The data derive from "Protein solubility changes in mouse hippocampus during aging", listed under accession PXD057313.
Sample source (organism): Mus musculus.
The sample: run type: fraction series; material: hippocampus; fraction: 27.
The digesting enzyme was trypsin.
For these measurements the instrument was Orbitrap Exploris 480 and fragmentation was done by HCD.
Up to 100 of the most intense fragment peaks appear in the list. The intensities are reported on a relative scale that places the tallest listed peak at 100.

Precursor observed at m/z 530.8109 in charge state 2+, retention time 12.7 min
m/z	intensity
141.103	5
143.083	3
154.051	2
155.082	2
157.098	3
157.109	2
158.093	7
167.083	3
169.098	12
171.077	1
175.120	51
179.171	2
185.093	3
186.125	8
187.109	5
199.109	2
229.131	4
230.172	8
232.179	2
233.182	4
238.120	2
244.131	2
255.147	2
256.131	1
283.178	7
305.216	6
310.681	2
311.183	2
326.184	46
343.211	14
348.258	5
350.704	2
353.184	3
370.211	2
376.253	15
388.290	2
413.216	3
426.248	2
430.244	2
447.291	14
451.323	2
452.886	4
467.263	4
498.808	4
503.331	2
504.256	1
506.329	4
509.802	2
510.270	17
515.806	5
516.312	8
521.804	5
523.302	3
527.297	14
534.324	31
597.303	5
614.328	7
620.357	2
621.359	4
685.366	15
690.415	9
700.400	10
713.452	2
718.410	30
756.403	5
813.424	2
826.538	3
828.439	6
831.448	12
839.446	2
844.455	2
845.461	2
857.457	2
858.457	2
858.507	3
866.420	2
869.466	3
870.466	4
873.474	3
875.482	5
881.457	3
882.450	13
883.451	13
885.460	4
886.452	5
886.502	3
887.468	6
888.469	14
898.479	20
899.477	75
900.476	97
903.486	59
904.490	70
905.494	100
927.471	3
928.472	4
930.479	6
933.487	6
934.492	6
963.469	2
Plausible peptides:
1) [TMTpro]-AASPSPAR	99%
PTMs: a TMTpro tag on the N-terminus
Error: +7.1 ppm
Explained intensity: 33%
Source protein: Calmodulin-regulated spectrin-associated protein 3 (Camsap3, Q80VC9)
Position in protein: 752-759
Species: Mus musculus
Measured neutral mass: 1059.607 Da
Residues the ladder does not order: P6-A7
Annotation: 175.12 = y1; 343.21 = y3; 430.24 = y4; 527.30 = y5; 614.33 = y6; 685.37 = y7; 376.25 = b1; 447.29 = b2; 534.32 = b3; 718.41 = b5; 886.50 = b7; 157.11 = y1-H2O; 158.09 = y1-NH3; 229.13 = y2-NH3; 326.18 = y3-NH3; 413.22 = y4-NH3; 510.27 = y5-NH3; 255.15 = y5-H2O++; 597.30 = y6-NH3; 516.31 = b3-H2O; 700.40 = b5-H2O; 348.26 = a1; 506.33 = a3; 690.42 = a5; 858.51 = a7; 521.80 = p-H2O++; 238.12 = int. ASP-H2O; 256.13 = int. ASP; 353.18 = int. PSPA; 305.22 = whole tag